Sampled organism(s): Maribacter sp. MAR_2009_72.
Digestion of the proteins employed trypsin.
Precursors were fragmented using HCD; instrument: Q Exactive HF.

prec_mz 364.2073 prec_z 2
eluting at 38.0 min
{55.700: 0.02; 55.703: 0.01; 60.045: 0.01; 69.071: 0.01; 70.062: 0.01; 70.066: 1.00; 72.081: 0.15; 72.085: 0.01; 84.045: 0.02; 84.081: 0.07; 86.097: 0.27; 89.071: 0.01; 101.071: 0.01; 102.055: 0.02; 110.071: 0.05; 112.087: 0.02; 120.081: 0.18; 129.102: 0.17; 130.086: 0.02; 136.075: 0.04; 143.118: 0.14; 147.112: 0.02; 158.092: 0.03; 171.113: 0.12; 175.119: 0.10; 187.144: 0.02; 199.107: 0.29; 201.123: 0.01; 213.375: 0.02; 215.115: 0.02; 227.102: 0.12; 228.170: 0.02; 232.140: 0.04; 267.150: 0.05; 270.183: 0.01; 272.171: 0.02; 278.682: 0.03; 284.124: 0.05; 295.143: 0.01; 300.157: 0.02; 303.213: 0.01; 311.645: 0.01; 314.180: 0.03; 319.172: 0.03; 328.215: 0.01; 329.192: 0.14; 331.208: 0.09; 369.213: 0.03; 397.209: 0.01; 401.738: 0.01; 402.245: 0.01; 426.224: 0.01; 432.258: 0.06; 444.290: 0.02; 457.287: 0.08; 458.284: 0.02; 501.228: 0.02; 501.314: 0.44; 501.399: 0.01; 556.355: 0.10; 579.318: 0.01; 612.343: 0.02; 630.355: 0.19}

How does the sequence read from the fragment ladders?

With m/z 364.2073 and charge 2+, the precursor has a neutral mass of 726.400 Da.

Beginning at water plus a proton (19.018), read the y ions from the C-terminus:
y1 175.119: +156.101 = R
y2 232.140: +57.021 = G
y3 331.208: +99.068 = V
y4 444.290: +113.082 = L/I
y5 501.314: +57.024 = G
y6 630.355: +129.041 = E
End of the y ladder to MH+: 97.05 = P

b series, N-terminal residue first, counted from a proton (1.007):
b2 227.102: +226.095 = possibly E + P
b3 284.124: +57.022 = G
b4 397.209: +113.085 = L/I
The last b ion falls 312.19 short of MH+ minus water, which corresponds to tentatively R + R

The peptide comes out as PEGIVGR, calculated mass 726.402 Da. Telling L from I takes more than these masses.

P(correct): 0.99
What each peak is: 175.119 is y1, 232.140 is y2, 331.208 is y3, 444.290 is y4, 501.314 is y5, 630.355 is y6, 227.102 is b2, 284.124 is b3, 397.209 is b4, 158.092 is y1-NH3, 215.115 is y2-NH3, 314.180 is y3-NH3, 612.343 is y6-H2O, 199.107 is a2, 369.213 is a4, 143.118 is int. GI-CO, 171.113 is int. GI, 270.183 is int. GIV, 300.157 is int. EGI, 70.066 is Imm-P, 72.081 is Imm-V, 84.045 is Imm-E-H2O, 86.097 is Imm-L/I, 102.055 is Imm-E, 112.087 is Imm-R-NH3